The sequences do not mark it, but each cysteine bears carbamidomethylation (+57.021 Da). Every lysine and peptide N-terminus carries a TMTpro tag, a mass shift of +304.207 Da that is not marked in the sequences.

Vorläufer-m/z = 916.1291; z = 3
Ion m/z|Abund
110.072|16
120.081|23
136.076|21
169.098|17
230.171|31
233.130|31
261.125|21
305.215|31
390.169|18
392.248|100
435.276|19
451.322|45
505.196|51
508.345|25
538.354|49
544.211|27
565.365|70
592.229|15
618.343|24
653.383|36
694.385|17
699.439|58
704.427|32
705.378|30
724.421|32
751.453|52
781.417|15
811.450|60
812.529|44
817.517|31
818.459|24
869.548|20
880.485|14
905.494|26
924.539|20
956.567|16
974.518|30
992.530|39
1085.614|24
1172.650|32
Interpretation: SPESLSSPAMEDLAM(+15.99)EWGGK, 65% / SPESLSSPAM(+15.99)EDLAMEWGGK, 35%
Positional isomers that this scan does not fully resolve.
Protein's organism: Mus musculus
Fragment matches under the best match: 451.32 y(1) +K | 508.35 y(2) +G | 565.37 y(3) +G | 751.45 y(4) +W | 880.49 y(5) +E | 392.25 b(1) +S | 618.34 b(3) +PE | 705.38 b(4) +S | 818.46 b(5) +L | 905.49 b(6) +S | 992.53 b(7) +S | 974.52 b(7)-H2O | 544.21 internal PAMED | 305.22 cleaved tag
Further peaks fit a co-eluting peptide: SPPLLGSESPYEDFLSADSK, charge 3, m/z 916.49; its peaks: 538.35 y(2) | 653.38 y(3) | 699.44 b(4) | 724.42 y(4) | 811.45 y(5) | 812.53 b(5) | 869.55 b(6) | 924.54 y(6) | 1085.61 b(8) | 1172.65 b(9)

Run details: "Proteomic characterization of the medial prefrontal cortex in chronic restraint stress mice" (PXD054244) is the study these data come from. Species sampled: Mus musculus. Experimental condition: material: medial prefrontal cortex. Digestion of the proteins employed trypsin. Recorded on Orbitrap Fusion Lumos.